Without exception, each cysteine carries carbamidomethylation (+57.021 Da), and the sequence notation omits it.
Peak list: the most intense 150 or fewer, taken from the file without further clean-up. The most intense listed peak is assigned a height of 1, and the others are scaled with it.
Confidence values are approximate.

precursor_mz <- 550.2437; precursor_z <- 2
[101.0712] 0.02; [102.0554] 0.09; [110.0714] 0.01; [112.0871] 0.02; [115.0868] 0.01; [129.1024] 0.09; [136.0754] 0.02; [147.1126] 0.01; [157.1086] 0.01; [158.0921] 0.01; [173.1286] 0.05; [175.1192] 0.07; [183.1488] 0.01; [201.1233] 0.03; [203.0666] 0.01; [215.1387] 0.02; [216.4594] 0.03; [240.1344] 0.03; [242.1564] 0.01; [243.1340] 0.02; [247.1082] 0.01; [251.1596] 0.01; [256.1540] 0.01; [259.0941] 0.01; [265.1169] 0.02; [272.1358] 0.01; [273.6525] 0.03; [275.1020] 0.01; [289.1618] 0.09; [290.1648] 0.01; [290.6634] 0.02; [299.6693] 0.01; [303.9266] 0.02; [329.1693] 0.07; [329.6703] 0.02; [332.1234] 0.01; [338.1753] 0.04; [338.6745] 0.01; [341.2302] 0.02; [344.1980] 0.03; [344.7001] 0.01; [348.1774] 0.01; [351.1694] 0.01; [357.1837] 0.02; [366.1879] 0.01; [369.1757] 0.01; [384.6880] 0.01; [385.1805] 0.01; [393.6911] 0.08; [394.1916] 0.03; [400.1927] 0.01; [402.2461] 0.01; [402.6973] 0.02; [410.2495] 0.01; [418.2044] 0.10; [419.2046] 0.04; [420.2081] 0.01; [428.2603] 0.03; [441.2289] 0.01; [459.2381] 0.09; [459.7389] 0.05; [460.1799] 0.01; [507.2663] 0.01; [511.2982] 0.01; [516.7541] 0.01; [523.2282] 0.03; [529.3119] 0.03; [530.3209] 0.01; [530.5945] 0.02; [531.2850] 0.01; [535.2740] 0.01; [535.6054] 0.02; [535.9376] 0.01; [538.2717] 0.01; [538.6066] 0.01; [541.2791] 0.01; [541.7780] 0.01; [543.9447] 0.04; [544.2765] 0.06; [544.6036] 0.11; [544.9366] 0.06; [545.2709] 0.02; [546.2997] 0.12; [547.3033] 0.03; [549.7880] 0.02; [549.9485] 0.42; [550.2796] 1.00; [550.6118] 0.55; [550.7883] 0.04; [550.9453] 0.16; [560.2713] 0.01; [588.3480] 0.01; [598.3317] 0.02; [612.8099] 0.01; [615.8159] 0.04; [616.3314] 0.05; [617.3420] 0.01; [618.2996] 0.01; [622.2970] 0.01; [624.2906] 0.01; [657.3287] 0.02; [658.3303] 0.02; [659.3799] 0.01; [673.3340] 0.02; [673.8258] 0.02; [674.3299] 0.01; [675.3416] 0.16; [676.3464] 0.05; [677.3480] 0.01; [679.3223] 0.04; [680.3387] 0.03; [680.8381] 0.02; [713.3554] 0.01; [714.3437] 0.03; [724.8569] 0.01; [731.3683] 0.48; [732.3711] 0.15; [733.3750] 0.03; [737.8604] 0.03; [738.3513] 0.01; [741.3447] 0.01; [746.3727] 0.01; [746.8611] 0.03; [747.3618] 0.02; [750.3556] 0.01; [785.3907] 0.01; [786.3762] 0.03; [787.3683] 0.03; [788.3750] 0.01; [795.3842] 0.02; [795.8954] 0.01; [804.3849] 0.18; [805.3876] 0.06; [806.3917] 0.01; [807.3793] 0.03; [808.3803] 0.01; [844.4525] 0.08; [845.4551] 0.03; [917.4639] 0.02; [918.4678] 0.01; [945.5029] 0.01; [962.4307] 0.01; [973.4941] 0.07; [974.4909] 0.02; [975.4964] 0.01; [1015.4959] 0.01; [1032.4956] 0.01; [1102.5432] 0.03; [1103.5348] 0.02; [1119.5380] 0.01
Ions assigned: y1+ +R 175.1192, y4+ +CST 523.2282, y5+ +V 622.2970, y6+ +G 679.3223, y7+ +A 750.3556, y8+ +G 807.3793, y1-H2O+ 157.1086, y1-NH3+ 158.0921, b2-H2O+ 275.1020, b3-H2O+ 332.1234, b5-H2O+ 460.1799, a1+ 102.0554, a2+ 265.1169, immonium R-NH3 112.0871, immonium Y 136.0754, y8+ iso1 808.3803
Peptide matches: {"EYGAGVCSTR": "probable, 90%"}
Formula: C44H70N14O17S; Matched intensity: 6%; Bonds covered: 6 of 9; Protein match: Serine palmitoyltransferase 2 (Sptlc2, P97363); Protein positions: 196-205; Precursor neutral mass: 1098.473 Da; Order taken from the database: E1-Y2, C7-T9
Apparently also in the isolation window: RFDAQTGADREVQR, 3+, precursor 550.28. Ions: y3+ 402.2461, b3+ 419.2046, y4+ 531.2850, b5+ 618.2996, b9+ 962.4307

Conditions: The specimen is from Mus musculus. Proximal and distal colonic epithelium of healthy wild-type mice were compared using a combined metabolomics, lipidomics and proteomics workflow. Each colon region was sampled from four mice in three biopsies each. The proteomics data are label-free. Protein cleavage by trypsin. The measurements used Q Exactive HF-X as the mass spectrometer and HCD for fragmentation.